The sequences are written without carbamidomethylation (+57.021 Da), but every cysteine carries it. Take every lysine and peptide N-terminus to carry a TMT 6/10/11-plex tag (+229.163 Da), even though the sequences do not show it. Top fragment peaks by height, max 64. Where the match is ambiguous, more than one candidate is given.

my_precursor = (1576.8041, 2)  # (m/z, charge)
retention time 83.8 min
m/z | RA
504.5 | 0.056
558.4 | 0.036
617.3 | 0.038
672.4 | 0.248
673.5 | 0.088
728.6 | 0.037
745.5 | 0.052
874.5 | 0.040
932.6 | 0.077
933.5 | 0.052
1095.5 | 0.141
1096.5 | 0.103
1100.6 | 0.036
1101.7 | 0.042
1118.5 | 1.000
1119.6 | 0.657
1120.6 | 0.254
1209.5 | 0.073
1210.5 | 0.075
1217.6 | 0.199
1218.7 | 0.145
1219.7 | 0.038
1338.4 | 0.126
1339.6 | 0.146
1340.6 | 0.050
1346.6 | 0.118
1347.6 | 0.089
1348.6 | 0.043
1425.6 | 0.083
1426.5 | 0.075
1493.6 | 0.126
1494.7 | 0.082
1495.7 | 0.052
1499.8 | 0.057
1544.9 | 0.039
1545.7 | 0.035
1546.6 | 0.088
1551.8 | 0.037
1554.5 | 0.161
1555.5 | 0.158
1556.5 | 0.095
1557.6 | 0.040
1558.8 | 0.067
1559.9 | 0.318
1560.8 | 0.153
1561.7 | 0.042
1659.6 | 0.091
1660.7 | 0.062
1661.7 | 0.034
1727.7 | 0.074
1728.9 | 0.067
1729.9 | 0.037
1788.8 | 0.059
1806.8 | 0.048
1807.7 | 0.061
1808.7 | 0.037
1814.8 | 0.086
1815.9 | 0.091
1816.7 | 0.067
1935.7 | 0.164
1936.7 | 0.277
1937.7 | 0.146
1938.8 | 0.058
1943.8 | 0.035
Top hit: NTLNPYYNESFSFEVPFEQIQK - 0.99
Modifications: only the fixed ones; Precursor error: +0.9 ppm; From protein: Synaptotagmin-1 (Syt1, P46096); Position in protein: 333-354; Species: Mus musculus; Precursor neutral mass: 3151.594 Da; Stretches of unproven order: N1-L3, P5-Y6, F11-S12, P16-F17, I20-K22
Assigned peaks: {"y7": 1118.5, "y7 M+1": 1119.6, "b4": 672.4, "y8": 1217.6, "b14": 1935.7, "b11-H2O": 1554.5, "b11-H2O M+1": 1555.5, "y8 M+1": 1218.7, "b7": 1095.5, "y10": 1493.6, "b9": 1338.4, "y9": 1346.6, "b7 M+1": 1096.5, "b12": 1659.6, "y13 M+1": 1815.9, "y9 M+1": 1347.6, "b4 M+1": 673.5, "y13": 1814.8, "b10": 1425.6, "y10 M+1": 1494.7, "b6": 932.6, "b10 M+1": 1426.5, "y12": 1727.7, "b8": 1209.5, "y12 M+1": 1728.9, "b12 M+1": 1660.7, "b13 M+1": 1807.7, "b13-H2O": 1788.8, "b6 M+1": 933.5, "y4": 745.5, "b13": 1806.8, "y7-NH3": 1101.7, "y5": 874.5, "y3": 617.3, "y7-H2O": 1100.6, "b3": 558.4, "y14": 1943.8}

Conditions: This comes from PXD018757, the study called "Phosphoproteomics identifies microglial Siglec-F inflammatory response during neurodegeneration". The sample is from Mus musculus. Digestion was done with trypsin. Fragmentation = CID. The fragment scans are low resolution (about ±0.5 m/z).